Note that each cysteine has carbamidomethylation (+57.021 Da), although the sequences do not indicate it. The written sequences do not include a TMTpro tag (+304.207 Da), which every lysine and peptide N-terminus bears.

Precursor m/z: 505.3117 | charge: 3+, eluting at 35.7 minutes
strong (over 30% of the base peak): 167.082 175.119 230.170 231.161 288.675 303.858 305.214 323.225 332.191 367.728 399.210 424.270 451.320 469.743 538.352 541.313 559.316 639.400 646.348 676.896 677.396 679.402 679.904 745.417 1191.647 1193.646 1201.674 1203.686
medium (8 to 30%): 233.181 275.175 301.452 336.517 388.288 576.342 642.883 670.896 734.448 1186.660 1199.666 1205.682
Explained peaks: 451.320 y1 +K, 538.352 y2 +S, 639.400 y3 +T, 231.161 b1 2+ +R, 576.342 b2 +D, 288.675 b2 2+, 332.191 b3 2+ +S, 559.316 b2-NH3, 646.348 b3-NH3, 745.417 b4-NH3, 305.214 whole tag
Match: RDSVLTSK - near certain, 99%
Elemental formula: C53[13C]14H118N14[15N]4O20 | Calculated mass: 1512.9121 Da | Precursor error: +0.8 ppm | Cleavages seen: 6 of 7 | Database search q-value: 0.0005 | From protein: DnaJ homolog subfamily C member 8 (Dnajc8, Q6NZB0) | Protein positions: 33-40 | Order not fixed by the main ion series: V4-L5

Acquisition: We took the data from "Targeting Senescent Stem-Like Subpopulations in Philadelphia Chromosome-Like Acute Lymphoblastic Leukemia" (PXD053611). The sample was taken from Mus musculus. Digestion: trypsin. MS2 spectra: HCD, acquired on Q Exactive HF.